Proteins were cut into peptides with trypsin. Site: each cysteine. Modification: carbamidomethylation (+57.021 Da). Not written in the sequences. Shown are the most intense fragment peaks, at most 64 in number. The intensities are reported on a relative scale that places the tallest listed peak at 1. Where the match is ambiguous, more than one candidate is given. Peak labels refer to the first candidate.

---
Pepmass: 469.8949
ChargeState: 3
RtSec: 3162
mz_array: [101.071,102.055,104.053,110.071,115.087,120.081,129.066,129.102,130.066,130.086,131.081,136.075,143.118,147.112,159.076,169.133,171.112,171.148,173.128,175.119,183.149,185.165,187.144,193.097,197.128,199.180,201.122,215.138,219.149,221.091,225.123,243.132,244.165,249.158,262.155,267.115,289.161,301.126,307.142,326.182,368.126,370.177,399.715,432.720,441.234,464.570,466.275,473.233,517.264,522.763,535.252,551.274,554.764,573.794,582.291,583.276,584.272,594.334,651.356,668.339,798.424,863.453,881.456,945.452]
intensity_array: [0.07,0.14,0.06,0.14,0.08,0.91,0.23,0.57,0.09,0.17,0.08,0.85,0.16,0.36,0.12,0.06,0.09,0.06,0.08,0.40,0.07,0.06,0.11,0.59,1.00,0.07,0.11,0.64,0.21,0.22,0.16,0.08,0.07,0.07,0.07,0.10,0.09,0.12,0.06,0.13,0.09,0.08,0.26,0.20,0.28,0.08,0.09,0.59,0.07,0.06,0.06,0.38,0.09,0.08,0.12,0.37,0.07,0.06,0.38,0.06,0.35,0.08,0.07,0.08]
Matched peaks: {"y1": 175.119, "y3": 466.275, "y4": 594.334, "y5": 651.356, "y5²⁺": 326.182, "y7": 945.452, "y7²⁺": 473.233, "y8²⁺": 554.764, "y8³⁺": 370.177, "y9²⁺": 583.276, "b2": 243.132, "y4-NH3²⁺": 289.161, "b2-H2O": 225.123, "a1": 102.055, "a2": 215.138, "Imm-Q": 101.071, "Imm-M": 104.053, "Imm-Y": 136.075}
Ranked matches:
1. EIGYMYGQYKR - confident, 99%
PTMs: none
Precursor mass error: -1.7 ppm
Share of listed intensity explained: 34%
Bond coverage: 7 of 10
Residues whose order the peaks leave open: E1-I2, M5-Y6, Y9-K10